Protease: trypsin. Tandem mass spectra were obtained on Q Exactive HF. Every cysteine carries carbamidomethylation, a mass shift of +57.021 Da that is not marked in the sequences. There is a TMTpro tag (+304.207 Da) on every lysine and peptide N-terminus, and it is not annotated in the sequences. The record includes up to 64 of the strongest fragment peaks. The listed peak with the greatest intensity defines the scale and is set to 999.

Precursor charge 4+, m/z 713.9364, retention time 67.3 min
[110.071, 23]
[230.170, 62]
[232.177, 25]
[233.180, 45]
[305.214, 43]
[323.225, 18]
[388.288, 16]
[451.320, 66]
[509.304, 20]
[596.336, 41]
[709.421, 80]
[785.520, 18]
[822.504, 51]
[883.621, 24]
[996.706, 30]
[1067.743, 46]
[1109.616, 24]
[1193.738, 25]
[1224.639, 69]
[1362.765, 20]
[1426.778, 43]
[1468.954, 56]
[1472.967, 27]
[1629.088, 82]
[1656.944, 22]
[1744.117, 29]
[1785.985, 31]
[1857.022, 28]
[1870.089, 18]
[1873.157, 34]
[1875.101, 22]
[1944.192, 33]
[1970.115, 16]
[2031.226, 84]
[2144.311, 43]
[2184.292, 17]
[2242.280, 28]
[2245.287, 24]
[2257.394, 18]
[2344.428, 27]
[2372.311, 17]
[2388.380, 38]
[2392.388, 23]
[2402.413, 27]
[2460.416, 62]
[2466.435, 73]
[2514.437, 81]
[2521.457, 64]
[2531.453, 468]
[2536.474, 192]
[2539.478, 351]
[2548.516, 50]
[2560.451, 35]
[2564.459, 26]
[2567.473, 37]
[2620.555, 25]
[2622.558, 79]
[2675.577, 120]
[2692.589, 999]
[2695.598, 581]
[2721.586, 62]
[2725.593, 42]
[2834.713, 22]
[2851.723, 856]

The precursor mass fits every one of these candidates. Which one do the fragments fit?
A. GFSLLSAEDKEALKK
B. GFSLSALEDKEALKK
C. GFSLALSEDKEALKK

Option A: GFSLLSAEDKEALKK.

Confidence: confident
Peak identities: 305.214 [cleaved tag]; 451.320 [y1]; 509.304 [b2]; 596.336 [b3]; 709.421 [b4]; 822.504 [b5]; 883.621 [y2]; 996.706 [y3]; 1067.743 [y4]; 1109.616 [b8]; 1224.639 [b9]; 1629.088 [y6]; 1656.944 [b10]; 1744.117 [y7]; 1785.985 [b11]; 1857.022 [b12]; 1873.157 [y8]; 1944.192 [y9]; 1970.115 [b13]; 2031.226 [y10]; 2144.311 [y11]; 2257.394 [y12]; 2344.428 [y13]; 2402.413 [b14]